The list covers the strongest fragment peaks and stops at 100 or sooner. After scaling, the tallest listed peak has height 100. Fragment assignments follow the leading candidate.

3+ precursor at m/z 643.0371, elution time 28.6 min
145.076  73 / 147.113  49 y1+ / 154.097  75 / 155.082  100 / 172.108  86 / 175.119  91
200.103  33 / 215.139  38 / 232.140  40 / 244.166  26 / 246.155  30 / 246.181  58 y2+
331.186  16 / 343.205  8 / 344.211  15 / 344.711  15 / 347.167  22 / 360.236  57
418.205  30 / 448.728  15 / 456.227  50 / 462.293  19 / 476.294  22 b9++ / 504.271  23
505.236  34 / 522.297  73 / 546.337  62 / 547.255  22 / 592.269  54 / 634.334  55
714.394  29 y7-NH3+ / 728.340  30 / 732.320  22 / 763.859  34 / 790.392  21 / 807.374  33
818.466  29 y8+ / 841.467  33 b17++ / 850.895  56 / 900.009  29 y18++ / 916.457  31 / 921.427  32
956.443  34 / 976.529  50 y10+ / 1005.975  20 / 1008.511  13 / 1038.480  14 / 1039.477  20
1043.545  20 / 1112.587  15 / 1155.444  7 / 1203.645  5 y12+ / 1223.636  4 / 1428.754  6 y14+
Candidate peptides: {"KGKGKPQNLSASASVLDVK": 0.90}
Chemical formula: C83H147N25O27 | Cleavages seen: 7 of 18 | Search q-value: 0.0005 | From protein: Sal-like protein 4 (Sall4, Q8BX22) | Position in protein: 359-377 | Protein's organism: Mus musculus | Order not shown by the fragments: G2-K5, P6-Q7, N8-L9, S10-A11, S12-D17

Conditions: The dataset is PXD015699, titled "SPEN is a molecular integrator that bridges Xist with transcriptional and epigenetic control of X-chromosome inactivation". Source organism: Mus musculus. Sample conditions: material: nuclear extract; extract: GFP-trap immunoprecipitate. The digest was prepared with trypsin. Which instrument and fragmentation? Q Exactive HF-X and HCD.